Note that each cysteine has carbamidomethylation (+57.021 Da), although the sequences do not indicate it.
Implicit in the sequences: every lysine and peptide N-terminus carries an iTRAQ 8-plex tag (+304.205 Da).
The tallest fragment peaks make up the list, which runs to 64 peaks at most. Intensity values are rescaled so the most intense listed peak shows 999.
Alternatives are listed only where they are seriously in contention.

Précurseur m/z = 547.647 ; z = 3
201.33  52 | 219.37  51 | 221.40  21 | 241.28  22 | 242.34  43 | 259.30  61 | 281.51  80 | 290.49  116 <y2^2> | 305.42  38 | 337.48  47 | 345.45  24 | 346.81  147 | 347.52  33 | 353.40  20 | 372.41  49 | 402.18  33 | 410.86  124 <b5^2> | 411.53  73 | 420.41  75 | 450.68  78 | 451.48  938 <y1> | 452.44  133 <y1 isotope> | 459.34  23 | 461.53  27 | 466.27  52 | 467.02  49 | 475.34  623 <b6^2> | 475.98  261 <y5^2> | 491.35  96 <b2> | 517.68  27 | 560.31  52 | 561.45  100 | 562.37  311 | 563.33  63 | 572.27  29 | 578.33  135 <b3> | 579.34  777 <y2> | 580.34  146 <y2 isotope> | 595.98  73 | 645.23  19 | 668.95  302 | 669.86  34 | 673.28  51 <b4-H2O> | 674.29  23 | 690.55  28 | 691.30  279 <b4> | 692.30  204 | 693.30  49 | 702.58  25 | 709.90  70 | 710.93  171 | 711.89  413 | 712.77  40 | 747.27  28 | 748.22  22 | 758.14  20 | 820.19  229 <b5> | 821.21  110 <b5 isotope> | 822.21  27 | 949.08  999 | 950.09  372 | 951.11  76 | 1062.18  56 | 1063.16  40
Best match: DASLEELQK
Certainty: 0.99
Other candidates: none in contention

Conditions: The biological material was derived from Rattus rattus. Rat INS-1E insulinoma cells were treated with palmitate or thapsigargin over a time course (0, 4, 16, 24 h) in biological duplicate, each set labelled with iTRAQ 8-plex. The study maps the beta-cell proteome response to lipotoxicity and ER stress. Conditions of this sample: material: INS-1E insulinoma cells; strain: INS-1E. Enzyme used for proteolysis: trypsin. Mass spectrometer: LTQ Orbitrap Velos. Fragmentation method: CID. Fragment masses are of low resolution, good to about 0.5 m/z.